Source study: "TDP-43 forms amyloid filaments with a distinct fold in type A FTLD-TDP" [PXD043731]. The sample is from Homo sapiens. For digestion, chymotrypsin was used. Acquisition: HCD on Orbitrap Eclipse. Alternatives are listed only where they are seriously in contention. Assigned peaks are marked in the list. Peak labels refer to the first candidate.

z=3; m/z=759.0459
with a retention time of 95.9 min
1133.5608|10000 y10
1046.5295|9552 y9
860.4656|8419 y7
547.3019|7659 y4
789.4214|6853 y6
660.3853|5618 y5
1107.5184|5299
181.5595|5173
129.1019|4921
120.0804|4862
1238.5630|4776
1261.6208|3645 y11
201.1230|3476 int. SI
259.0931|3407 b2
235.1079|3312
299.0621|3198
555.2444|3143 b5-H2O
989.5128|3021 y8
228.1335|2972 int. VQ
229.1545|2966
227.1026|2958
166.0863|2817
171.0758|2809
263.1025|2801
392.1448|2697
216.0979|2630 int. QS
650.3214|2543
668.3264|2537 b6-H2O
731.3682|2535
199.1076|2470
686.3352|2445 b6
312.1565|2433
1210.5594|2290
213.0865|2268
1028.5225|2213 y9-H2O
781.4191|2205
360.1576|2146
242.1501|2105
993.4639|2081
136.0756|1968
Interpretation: EEVQSIISQQSGEAEIC[Carbamidomethyl]VRL (very high, 99%)
PTMs: carbamidomethylation on C17 | Formula: C94H159N27O36S | Calculated mass: 2274.1162 Da | Mass error: -0.1 ppm | Source protein: Protein piccolo (PCLO, Q9Y6V0) | Protein positions: 4569-4588 | Taxon: Homo sapiens | Observed mass: 2274.116 Da